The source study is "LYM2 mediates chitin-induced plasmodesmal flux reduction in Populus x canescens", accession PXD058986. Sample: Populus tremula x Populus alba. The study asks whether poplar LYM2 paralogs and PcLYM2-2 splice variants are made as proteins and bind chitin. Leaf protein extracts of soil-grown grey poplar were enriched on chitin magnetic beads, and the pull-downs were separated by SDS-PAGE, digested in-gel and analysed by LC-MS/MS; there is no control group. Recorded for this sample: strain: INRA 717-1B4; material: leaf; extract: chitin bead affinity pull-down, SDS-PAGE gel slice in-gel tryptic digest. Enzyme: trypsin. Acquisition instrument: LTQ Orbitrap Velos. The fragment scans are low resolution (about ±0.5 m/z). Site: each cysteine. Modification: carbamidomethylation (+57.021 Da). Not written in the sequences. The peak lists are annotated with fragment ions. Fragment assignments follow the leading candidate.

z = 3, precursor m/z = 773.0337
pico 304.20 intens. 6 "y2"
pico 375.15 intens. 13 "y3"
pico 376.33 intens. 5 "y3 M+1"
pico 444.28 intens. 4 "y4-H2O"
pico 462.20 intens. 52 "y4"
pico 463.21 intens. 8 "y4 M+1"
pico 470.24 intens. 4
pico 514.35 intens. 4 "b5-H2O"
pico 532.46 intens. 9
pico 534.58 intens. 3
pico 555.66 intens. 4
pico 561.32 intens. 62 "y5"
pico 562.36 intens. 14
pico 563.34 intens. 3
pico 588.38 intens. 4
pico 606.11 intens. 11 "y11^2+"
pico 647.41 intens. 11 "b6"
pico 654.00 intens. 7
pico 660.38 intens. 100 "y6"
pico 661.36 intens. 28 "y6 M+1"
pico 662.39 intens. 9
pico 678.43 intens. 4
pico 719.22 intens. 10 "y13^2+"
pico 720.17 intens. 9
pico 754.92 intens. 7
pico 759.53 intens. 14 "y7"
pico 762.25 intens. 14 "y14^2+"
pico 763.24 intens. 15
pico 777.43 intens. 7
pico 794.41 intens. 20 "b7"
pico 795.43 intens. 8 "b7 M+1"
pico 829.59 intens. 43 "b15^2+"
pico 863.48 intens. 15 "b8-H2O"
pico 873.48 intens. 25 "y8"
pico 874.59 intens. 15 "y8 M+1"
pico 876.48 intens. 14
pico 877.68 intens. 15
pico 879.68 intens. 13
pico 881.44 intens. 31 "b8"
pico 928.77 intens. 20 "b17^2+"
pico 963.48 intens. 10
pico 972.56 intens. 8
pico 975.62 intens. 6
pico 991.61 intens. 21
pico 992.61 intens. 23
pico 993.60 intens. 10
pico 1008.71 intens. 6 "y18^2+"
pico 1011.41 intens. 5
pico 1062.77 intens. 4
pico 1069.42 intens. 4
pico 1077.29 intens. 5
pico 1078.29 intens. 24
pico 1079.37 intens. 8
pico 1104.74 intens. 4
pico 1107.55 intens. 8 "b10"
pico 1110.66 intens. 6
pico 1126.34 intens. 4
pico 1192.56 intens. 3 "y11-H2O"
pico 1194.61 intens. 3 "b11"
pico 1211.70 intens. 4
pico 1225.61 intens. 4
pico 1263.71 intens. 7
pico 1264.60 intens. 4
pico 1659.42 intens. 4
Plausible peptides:
1. TSLTEDFSPESSYNVVVSAER 99%
PTMs: none | Formula: C99H153N25O39 | Error: +1.5 ppm | Matched intensity: 64% | Bond coverage: 13 of 20 | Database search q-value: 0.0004 | Precursor neutral mass: 2316.079 Da | Order not shown by the fragments: T1-L3, T4-D6, P9-E10, S12-Y13, E20-R21